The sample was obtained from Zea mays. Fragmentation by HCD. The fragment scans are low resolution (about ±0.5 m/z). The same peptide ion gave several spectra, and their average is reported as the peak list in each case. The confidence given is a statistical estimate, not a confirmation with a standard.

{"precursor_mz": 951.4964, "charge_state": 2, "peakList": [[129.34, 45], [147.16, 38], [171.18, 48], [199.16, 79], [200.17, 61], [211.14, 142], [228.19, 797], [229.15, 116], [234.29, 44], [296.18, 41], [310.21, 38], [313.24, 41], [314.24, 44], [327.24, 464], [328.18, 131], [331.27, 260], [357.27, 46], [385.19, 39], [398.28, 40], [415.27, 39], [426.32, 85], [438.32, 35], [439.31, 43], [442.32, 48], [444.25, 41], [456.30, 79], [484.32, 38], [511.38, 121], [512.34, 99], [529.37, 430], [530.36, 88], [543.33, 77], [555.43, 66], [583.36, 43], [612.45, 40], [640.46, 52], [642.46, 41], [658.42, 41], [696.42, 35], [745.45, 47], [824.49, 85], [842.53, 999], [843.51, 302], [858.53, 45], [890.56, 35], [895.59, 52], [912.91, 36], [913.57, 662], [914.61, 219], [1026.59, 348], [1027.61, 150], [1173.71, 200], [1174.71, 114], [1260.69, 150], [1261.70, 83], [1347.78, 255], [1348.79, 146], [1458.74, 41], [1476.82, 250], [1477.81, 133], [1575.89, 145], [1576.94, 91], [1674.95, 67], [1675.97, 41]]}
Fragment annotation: {"y8": 842.53, "b2": 228.19, "y9": 913.57, "b3": 327.24, "y5": 529.37, "y10": 1026.59, "y8 isotope": 843.51, "y3": 331.27, "y13": 1347.78, "y14": 1476.82, "y9 isotope": 914.61, "y11": 1173.71, "y12": 1260.69, "y10 isotope": 1027.61, "y13 isotope": 1348.79, "y15": 1575.89, "b2-NH3": 211.14, "y14 isotope": 1477.81, "y5-H2O": 511.38, "y11 isotope": 1174.71, "y15 isotope": 1576.94, "y5 isotope": 530.36, "y8-H2O": 824.49, "b4": 426.32, "y12 isotope": 1261.70, "y16": 1674.95, "b5": 555.43, "y9-H2O": 895.59, "y6-H2O": 640.46, "y7": 745.45, "b8-H2O": 858.53, "y3-NH3": 314.24, "y2": 234.29, "y3-H2O": 313.24, "y14-H2O": 1458.74, "b6": 642.46, "y16 isotope": 1675.97, "y6": 658.42, "a4": 398.28, "y4-NH3": 415.27, "b3-NH3": 310.21, "y1": 147.16}
Candidates, best first: {"VQVVESSFIAPSEPTPSK": "very strong, 99%"}